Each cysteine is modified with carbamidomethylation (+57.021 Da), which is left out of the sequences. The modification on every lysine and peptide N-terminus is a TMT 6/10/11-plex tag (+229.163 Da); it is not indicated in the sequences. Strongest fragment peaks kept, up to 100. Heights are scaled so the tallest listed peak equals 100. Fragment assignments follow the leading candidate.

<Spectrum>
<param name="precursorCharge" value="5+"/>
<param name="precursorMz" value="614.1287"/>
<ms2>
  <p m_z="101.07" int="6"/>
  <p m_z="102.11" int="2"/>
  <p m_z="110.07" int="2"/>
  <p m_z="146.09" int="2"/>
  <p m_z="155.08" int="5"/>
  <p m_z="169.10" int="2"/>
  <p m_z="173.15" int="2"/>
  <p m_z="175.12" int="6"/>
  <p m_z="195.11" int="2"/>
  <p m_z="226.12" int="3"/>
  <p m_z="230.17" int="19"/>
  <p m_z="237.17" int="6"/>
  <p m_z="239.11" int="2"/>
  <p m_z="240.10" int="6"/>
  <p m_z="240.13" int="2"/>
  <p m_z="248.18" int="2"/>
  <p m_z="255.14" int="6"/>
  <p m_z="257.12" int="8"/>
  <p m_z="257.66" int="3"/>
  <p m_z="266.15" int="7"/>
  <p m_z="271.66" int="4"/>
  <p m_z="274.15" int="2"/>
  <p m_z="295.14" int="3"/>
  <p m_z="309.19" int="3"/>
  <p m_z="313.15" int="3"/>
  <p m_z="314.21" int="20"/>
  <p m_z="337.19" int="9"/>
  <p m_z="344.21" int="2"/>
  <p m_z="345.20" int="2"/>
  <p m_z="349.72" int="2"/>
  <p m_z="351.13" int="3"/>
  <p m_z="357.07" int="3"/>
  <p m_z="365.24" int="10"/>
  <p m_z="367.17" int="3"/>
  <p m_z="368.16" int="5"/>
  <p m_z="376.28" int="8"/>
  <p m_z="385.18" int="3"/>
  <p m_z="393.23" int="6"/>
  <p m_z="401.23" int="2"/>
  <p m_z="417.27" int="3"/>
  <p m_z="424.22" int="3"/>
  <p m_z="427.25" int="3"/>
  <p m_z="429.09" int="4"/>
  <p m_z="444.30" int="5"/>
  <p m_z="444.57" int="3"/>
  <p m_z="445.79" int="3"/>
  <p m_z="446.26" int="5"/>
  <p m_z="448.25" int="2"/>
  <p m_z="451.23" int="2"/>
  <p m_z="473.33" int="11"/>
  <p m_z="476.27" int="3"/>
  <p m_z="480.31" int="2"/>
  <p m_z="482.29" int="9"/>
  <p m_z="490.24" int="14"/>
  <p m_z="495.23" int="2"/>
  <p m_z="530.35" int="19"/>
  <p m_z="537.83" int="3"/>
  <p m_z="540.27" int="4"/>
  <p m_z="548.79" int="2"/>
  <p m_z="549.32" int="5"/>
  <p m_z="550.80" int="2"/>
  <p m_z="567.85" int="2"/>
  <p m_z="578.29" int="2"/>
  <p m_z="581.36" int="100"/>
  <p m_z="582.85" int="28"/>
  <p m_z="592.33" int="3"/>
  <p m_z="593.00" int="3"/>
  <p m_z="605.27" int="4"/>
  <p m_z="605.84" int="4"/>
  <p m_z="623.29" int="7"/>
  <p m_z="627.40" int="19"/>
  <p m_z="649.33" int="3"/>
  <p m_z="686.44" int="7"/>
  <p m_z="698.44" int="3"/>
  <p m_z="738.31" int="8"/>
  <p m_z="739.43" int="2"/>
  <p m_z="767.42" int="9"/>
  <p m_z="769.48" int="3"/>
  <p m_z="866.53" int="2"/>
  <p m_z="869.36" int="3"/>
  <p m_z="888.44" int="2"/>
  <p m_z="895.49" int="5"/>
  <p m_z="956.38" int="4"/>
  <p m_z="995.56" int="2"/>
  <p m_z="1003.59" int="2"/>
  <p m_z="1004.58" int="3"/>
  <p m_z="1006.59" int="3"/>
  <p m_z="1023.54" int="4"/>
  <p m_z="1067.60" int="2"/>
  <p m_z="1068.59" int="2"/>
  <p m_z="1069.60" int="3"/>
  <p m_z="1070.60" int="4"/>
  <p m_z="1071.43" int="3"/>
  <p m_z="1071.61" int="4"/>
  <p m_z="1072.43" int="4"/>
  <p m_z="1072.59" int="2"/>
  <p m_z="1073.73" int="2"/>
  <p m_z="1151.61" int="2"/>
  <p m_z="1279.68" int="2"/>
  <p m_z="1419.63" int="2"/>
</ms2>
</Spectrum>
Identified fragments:
376.28 y1
473.33 y2
237.17 y2++
530.35 y3
627.40 y4
314.21 y4++
698.44 y5
349.72 y5++
769.48 y6
866.53 y7
482.29 y8++
344.21 b2
767.42 b6
895.49 b7
1023.54 b8
1151.61 b9
427.25 b3-H2O
417.27 a3
739.43 a6
226.12 int. PGA
240.13 int. PAA
266.15 int. PPA
313.15 int. PGAS
337.19 int. PPAA
385.18 int. QQQ
424.22 int. TPPQ
451.23 int. PPQQ
101.07 immonium Q
230.17 tag ion
Leading candidate: GGTPPQQQQQQQQQPGASPPAAPGPK
Assignment confidence: 99%
Next best: none
PTMs: only the fixed ones; Error: +0.7 ppm; Explained intensity: 34%; Bonds covered: 13 of 25; Observed mass: 3065.607 Da; Residues the ladder does not order: G1-G2, T3-Q6, Q10-S18

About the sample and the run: The sample comes from Rattus norvegicus. Experimental condition: strain: INS-1E; material: cell lysate; medium: Krebs-Ringer bicarbonate HEPES buffer; multiplexed conditions: high glucose 16.7 mM and low glucose 2.5 mM at 5, 30 and 60 min. Proteins were cut into peptides with trypsin. The instrument used was LTQ Orbitrap Elite.